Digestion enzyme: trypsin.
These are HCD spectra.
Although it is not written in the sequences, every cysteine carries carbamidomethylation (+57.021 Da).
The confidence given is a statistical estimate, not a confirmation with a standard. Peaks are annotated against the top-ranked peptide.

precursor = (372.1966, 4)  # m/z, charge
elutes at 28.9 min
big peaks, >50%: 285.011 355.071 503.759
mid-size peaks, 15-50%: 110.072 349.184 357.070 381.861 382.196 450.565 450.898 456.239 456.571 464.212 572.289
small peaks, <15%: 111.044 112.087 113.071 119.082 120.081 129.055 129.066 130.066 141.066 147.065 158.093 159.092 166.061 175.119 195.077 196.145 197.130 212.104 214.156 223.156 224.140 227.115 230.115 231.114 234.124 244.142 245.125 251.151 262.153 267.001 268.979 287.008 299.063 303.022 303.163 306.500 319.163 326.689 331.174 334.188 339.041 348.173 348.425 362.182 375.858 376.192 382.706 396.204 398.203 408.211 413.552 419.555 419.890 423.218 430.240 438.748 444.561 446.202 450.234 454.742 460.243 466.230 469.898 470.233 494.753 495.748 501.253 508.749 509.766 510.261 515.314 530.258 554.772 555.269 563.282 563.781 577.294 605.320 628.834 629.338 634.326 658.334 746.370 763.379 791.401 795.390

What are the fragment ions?
110.072 immonium H; 112.087 immonium R-NH3; 158.093 y1-NH3; 159.092 immonium W; 175.119 y1; 212.104 b2-H2O; 230.115 b2; 244.142 y2-H2O; 245.125 y2-NH3; 262.153 y2; 331.174 y3-H2O; 349.184 y3; 381.861 y9^3+; 382.196 y6^2+; 419.555 y10^3+; 419.890 y10^3+ isotope; 446.202 y4-H2O; 460.243 y7^2+; 464.212 y4; 494.753 y8-H2O^2+; 503.759 y8^2+; 563.282 y9-H2O^2+; 572.289 y9^2+; 577.294 y5; 628.834 y10^2+; 629.338 y10^2+ isotope; 763.379 y6

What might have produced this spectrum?
TQLHSRWLDSSR (99%)

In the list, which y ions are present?
y1, y2, y3, y4, y5, y6, y7, y8, y9 and y10.

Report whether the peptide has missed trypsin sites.
Yes, 1; the enzyme did not cut after R6.

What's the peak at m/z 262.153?
The ion y2 accounts for m/z 262.153: the last 2 residues (SR), charge 1+.